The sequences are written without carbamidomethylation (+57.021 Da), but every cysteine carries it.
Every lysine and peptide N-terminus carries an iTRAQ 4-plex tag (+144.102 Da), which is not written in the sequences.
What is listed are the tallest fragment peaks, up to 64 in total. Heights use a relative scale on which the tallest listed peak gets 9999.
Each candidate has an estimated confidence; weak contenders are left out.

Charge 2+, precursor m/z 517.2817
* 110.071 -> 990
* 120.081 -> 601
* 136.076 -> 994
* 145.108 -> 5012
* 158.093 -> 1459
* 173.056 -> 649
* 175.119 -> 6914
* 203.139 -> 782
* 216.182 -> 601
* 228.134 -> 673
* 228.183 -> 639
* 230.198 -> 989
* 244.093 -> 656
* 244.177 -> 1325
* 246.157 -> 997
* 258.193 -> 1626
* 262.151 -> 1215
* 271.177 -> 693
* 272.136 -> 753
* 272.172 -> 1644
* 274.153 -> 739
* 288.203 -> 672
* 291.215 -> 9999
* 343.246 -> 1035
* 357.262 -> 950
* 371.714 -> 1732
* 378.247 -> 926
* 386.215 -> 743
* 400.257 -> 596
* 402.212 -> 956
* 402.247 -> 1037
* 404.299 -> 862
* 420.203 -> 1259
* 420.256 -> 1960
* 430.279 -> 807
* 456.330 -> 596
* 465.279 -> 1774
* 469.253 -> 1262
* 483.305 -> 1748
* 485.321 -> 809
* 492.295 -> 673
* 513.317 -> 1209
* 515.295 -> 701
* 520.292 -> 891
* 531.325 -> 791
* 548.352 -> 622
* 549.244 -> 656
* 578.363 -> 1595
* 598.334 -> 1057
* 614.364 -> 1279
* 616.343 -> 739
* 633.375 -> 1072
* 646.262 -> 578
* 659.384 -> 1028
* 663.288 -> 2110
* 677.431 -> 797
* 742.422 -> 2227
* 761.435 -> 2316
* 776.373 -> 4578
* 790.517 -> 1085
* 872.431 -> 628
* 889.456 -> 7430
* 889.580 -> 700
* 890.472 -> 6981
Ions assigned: 175.119 y1, 420.203 y3, 549.244 y4, 663.288 y5, 776.373 y6, 258.193 b1, 485.321 b3, 614.364 b4, 158.093 y1-17, 272.136 y2-17, 646.262 y5-17, 230.198 a1, 145.108 whole tag
Interpretation: LLNEMNR
Probability: 98%
Also possible: none found
PTMs: only the fixed ones
Elemental formula: C40[13C]3H76N13[15N]O13S
Theoretical neutral mass: 1032.5508 Da
Precursor mass error: -1.9 ppm
Intensity explained: 28%
Species: Mus musculus
Neutral mass: 1032.549 Da

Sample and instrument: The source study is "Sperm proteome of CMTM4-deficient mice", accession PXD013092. This one is from Mus musculus. Sample conditions: material: sperm; itraq mix: Cmtm4 knockout and wild type. The proteins were cleaved with trypsin. The mass spectrometer used for acquisition was Q Exactive.